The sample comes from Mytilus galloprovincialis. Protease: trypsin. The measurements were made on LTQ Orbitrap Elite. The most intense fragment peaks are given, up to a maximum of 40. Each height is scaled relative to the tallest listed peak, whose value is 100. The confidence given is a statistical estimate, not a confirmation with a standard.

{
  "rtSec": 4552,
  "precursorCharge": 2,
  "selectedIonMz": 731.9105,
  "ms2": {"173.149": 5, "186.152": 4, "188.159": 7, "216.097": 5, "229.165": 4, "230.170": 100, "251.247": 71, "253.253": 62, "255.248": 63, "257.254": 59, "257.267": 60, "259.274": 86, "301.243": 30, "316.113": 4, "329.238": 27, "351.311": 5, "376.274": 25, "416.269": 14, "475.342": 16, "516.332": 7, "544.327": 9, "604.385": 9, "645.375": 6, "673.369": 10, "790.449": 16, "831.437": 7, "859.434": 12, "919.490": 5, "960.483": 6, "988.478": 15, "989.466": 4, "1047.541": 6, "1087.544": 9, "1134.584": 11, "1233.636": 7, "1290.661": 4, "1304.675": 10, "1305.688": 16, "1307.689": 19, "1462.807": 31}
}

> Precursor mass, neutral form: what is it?
With 1.00728 as the proton mass, (m/z − 1.00728) × 2 = 1461.806 Da.

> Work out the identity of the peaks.
230.17 -> whole tag | 301.24 -> a1 | 316.11 -> int(EGE) | 329.24 -> b1 | 376.27 -> y1 | 416.27 -> b2 | 475.34 -> y2 | 516.33 -> a3 | 544.33 -> b3 | 604.39 -> y3 | 645.38 -> a4 | 673.37 -> b4 | 790.45 -> y5 | 831.44 -> a6 | 859.43 -> b6 | 919.49 -> y6 | 960.48 -> a7 | 988.48 -> b7 | 1047.54 -> y7 | 1087.54 -> b8 | 1134.58 -> y8 | 1462.81 -> precursor

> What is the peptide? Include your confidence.
(+229.16)-VSQEGEEVK(+229.16) 0.99

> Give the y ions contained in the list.
y1, y2, y3, y5, y6, y7 and y8.